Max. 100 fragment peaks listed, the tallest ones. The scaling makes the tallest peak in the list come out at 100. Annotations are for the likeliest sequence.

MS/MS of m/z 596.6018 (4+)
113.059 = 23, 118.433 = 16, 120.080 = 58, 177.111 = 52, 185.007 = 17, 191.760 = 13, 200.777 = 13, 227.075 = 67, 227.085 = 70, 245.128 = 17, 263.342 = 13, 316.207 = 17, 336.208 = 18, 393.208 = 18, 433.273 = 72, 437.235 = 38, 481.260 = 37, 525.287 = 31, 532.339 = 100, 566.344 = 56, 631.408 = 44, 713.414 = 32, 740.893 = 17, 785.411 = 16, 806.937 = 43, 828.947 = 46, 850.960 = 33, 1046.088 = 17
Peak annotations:
imm. F 120.080
b(1) 433.273
b(2) 532.339
y(2) 566.344
b(3) 631.408
y(3) 713.414
Sequences that fit:
  [+304.2071]-QVVQLDNPFVLLFDK[+304.2071] (confidence 90%)
Modified residues: a TMTpro tag on the N-terminus and a TMTpro tag on K15
Chemical formula: C100[13C]14H181N21[15N]4O29
Calculated monoisotopic mass: 2382.3808 Da
Error: -1.1 ppm
Precursor neutral mass: 2382.378 Da
Residues the ladder does not order: Q4-L12, D14-K15

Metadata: Protease for the digest: trypsin. Instrument of acquisition: Orbitrap Exploris 480. Processing: isotope clusters collapsed and converted to charge 1; other peaks left as measured.